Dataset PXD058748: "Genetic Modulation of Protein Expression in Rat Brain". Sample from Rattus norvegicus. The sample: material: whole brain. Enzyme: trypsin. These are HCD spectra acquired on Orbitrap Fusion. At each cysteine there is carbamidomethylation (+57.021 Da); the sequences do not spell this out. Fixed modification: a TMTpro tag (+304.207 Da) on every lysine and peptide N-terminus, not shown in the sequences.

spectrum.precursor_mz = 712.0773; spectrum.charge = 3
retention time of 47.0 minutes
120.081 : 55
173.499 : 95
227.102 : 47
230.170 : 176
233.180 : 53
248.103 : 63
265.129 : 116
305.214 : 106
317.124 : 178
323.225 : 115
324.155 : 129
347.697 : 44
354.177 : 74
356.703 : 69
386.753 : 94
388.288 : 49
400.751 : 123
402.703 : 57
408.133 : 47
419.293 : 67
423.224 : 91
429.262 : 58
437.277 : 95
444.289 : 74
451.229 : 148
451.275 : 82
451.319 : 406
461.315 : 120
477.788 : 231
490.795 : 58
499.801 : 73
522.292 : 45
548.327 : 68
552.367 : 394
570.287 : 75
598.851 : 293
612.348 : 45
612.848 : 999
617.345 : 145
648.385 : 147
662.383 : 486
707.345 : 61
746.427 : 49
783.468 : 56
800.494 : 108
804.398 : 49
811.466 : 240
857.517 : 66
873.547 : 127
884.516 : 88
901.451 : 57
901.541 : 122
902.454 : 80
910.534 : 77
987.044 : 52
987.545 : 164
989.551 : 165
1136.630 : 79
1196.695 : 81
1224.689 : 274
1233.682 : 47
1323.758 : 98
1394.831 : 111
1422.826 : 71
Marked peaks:
| m/z | ion |
|---|---|
| 227.102 | PE internal |
| 305.214 | tag ion |
| 324.155 | PPE internal |
| 347.697 | y3-H2O^2 |
| 356.703 | y3^2 |
| 400.751 | b4^2 |
| 423.224 | PPEV internal |
| 451.275 | b5^2 |
| 451.319 | y1 |
| 461.315 | b1 |
| 490.795 | b6-H2O^2 |
| 499.801 | b6^2 |
| 522.292 | PPEVV internal |
| 548.327 | b7^2 |
| 552.367 | y2 |
| 612.848 | b8^2 |
| 617.345 | y8^2 |
| 662.383 | b9^2 |
| 783.468 | b4-NH3 |
| 800.494 | b4 |
| 811.466 | y4 |
| 873.547 | a5 |
| 884.516 | b5-NH3 |
| 901.541 | b5 |
| 910.534 | y5 |
| 1136.630 | y7 |
| 1196.695 | a8 |
| 1224.689 | b8 |
| 1233.682 | y8 |
| 1323.758 | b9 |
| 1394.831 | a10 |
| 1422.826 | b10 |
Shortlist:
#1 RPLETPPEVVCTK: confident, 99%
Theoretical neutral mass: 2133.2113 Da | Precursor error: -0.6 ppm | Share of listed intensity explained: 62% | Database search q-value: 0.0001 | From protein: NOVA alternative splicing regulator 2 (Nova2, F1M4H5) | Position in protein: 75-87 | Protein's organism: Rattus norvegicus | Precursor neutral mass: 2133.210 Da